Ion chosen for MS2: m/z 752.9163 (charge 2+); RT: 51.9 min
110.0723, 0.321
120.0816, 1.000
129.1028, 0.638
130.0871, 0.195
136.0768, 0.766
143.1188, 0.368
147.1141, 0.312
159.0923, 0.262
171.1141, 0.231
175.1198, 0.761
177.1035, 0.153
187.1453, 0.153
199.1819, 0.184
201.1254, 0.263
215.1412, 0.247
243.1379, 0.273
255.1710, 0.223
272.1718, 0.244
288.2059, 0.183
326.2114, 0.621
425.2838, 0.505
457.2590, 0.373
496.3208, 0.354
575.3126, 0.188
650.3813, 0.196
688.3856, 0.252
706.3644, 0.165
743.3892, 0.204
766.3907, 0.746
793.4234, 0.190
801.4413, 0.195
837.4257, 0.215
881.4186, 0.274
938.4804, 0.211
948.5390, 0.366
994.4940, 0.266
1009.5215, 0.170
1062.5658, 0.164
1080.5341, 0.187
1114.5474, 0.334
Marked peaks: 175.1198 [y1] | 457.2590 [y4] | 766.3907 [y7] | 837.4257 [y8] | 938.4804 [y9] | 1009.5215 [y10] | 1080.5341 [y11] | 255.1710 [b2] | 326.2114 [b3] | 425.2838 [b4] | 496.3208 [b5] | 1062.5658 [y11-H2O] | 650.3813 [b7-H2O]
Assignment: (fo)-LLAVAATAPPDAPNR (very likely, 90%)
Modified residues: formylation on the N-terminus | Formula: C66H109N19O21 | Monoisotopic mass: 1503.8045 Da | Precursor error: +9.0 ppm | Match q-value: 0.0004 | Neutral mass: 1503.818 Da | Order not shown by the fragments: L1-L2, P9-D11, A12-N14

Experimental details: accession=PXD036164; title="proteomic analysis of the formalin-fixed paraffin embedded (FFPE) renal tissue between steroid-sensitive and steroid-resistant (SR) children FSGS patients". Organism: Homo sapiens. The sample: material: kidney biopsy, formalin-fixed paraffin-embedded; clinical group: focal segmental glomerulosclerosis (children). Digestion of the proteins employed trypsin. Mass spectrometer Q Exactive HF, fragmentation HCD.